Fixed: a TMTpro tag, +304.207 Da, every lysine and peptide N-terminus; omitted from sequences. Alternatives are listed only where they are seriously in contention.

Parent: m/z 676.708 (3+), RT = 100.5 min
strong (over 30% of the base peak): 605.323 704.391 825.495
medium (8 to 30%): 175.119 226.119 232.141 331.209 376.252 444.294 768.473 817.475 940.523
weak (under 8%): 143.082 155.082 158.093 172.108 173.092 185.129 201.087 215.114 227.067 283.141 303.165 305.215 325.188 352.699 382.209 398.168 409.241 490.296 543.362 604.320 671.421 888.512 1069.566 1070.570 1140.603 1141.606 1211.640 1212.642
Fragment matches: 175.12 y1 +R, 232.14 y2 +G, 331.21 y3 +V, 444.29 y4 +L, 543.36 y5 +V, 671.42 y6 +Q, 768.47 y7 +P, 825.50 y8 +G, 940.52 y9 +D, 1069.57 y10 +E, 1140.60 y11 +A, 1211.64 y12 +A, 376.25 b1 +A, 490.30 b2 +N, 605.32 b3 +D, 704.39 b4 +V, 817.48 b5 +I, 888.51 b6 +A, 158.09 y1-NH3, 215.11 y2-NH3, 143.08 int AA, 155.08 int GP, 173.09 int AE-CO, 185.13 int IA, 201.09 int AE, 226.12 int PQ, 283.14 int GPQ, 325.19 int PQV, 382.21 int GPQV, 398.17 int DGPQ, 305.22 whole tag, 1070.57 y10 M+1
ID: ANDVIAAEDGPQVLVGR (confidence 99%)
PTMs: only the fixed ones; Elemental formula: C81[13C]7H147N23[15N]2O29; Explained intensity: 92%; Cleavages seen: 16 of 16; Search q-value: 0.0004; Taxon: Rattus norvegicus; Residues the ladder does not order: none

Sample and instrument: The sample was sourced from Rattus norvegicus. The sample: material: whole brain. enzyme=trypsin. Spectra from Orbitrap Fusion, fragmentation method HCD.